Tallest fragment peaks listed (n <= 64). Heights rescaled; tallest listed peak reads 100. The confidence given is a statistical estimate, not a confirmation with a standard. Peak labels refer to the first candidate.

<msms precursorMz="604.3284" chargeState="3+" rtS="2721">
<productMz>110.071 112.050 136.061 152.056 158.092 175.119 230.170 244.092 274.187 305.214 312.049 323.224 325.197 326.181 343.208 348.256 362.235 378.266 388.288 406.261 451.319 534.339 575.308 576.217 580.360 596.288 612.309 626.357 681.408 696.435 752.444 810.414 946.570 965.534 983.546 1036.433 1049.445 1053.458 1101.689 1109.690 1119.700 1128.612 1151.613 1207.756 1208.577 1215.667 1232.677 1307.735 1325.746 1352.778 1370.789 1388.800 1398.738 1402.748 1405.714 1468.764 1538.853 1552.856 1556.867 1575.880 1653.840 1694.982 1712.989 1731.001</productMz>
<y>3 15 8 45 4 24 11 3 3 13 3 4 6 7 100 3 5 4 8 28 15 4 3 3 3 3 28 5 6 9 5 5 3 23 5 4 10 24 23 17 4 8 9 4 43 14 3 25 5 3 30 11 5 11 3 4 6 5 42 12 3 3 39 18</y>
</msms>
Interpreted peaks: 175.119 [y1] | 343.208 [y3] | 612.309 [y6] | 1405.714 [y10] | 406.261 [b1] | 1468.764 [b8] | 158.092 [y1-NH3] | 325.197 [y3-H2O] | 326.181 [y3-NH3] | 1307.735 [y10-H3PO4] | 1101.689 [b5-H3PO4] | 1370.789 [b8-H3PO4] | 810.414 [b10-NH3^2] | 378.266 [a1] | 305.214 [tag ion]
Peptide: [TMTpro]-TPPK[TMTpro]S[Phospho]PGDPAR
Reliability: 0.90
Calculated monoisotopic mass: 1809.9635 Da | Mass error: -0.1 ppm | Matched intensity: 38% | Bond coverage: 4 of 10 | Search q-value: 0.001 | Source protein: Tubulin polymerization-promoting protein (Tppp, Q7TQD2) | Location: 15-25 | Observed mass: 1809.963 Da | Stretches of unproven order: P2-S5, P6-D8, P9-A10

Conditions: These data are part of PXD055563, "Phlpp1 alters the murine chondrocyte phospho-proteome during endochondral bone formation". The specimen is from Mus musculus. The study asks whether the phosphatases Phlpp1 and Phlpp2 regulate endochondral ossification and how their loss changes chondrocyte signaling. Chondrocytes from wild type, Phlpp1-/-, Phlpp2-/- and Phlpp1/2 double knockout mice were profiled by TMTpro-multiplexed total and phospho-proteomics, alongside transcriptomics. Experimental condition: material: chondrocytes; extract: phosphopeptide enriched (Fe-NTA); fraction: 01. Proteins were subjected to digestion with trypsin. The instrument in this experiment was Orbitrap Fusion Lumos.